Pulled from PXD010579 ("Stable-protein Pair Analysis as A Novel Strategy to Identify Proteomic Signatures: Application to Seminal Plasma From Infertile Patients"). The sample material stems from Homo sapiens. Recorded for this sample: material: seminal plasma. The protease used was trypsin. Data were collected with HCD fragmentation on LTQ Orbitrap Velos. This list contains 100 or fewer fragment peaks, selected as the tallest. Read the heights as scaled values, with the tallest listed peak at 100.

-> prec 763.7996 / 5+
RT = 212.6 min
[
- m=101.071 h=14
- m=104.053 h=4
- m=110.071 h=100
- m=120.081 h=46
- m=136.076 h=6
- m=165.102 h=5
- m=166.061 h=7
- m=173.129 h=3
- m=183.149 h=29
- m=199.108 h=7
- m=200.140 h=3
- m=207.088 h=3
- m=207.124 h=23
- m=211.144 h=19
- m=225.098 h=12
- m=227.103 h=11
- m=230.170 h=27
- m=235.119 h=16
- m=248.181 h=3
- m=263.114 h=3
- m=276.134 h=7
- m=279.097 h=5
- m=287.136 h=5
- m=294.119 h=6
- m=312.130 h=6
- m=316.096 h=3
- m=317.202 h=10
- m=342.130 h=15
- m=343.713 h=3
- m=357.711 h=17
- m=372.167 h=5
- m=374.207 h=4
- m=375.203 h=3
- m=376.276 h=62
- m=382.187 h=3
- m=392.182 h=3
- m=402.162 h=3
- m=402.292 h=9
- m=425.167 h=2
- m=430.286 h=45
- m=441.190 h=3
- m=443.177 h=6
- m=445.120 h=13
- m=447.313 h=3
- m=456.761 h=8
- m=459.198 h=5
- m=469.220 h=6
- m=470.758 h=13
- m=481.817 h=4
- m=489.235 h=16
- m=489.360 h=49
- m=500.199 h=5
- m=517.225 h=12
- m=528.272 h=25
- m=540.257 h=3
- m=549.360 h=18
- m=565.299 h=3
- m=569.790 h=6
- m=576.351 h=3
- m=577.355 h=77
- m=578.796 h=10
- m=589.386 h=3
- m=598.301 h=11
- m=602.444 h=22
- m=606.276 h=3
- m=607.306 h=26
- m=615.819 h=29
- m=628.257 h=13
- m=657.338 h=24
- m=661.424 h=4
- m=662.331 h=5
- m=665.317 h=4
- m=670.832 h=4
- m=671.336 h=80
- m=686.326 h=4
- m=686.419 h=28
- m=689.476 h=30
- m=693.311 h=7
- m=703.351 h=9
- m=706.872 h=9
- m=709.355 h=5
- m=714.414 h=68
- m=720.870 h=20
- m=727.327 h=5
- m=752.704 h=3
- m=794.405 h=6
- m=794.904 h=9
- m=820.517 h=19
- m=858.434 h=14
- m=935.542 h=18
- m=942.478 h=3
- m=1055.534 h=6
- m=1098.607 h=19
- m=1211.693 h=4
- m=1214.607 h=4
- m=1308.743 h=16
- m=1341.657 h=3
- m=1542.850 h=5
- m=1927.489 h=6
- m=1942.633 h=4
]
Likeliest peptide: (+229.16)-SLFHPEDTGQVFQVSHSFPHPLYDMSLLK(+229.16) - 99%
Mods: a TMT 6/10/11-plex tag on the N-terminus and a TMT 6/10/11-plex tag on K29; Elemental formula: C171[13C]8H266N40[15N]2O48S; Theoretical neutral mass: 3813.9594 Da; Precursor mass error: +0.6 ppm; Intensity explained: 85%; Cleavages seen: 23 of 28; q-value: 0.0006; Protein: Prostate-specific antigen (KLK3, P07288); Protein's organism: Homo sapiens; Cleavage: one end was not made by the enzyme; Stretches of unproven order: P5-E6, V14-S17, P19-H20
Annotation:
mz,ion
101.071,imm(Q)
104.053,imm(M)
110.071,imm(H)
120.081,imm(F)
136.076,imm(Y)
183.149,int PL-CO
199.108,int PE-CO
207.088,int SH-H2O
207.124,int HP-CO
211.144,int PL
225.098,int SH
227.103,int PE
230.170,intact tag
235.119,int HP
276.134,int FQ
279.097,int YD
287.136,int TGQ
294.119,int SHS-H2O
312.130,int SHS
317.202,b1
342.130,int PED
357.711,b4++
372.167,int HSF
374.207,int PLY
375.203,int QVF
376.276,y1
382.187,int FHP
392.182,int LYD
402.162,int DTGQ
402.292,a2
430.286,b2
443.177,int PEDT
459.198,int SHSF
469.220,int HSFP
470.758,b6++
489.235,int PLYD
489.360,y2
500.199,int PEDTG
528.272,b7++
549.360,a3
569.790,b8-H2O++
577.355,b3
578.796,b8++
598.301,b9-H2O++
602.444,y3
607.306,b9++
628.257,int PEDTGQ
662.331,b10-H2O++
671.336,b10++
686.419,a4
689.476,y4
709.355,b17+++
714.414,b4
720.870,b11++
794.405,b12++
794.904,b12++ isotope
820.517,y5
858.434,b13++
935.542,y6
942.478,b15-H2O++
1055.534,b7
1098.607,y7
1211.693,y8
1308.743,y9
1341.657,b10
1542.850,y11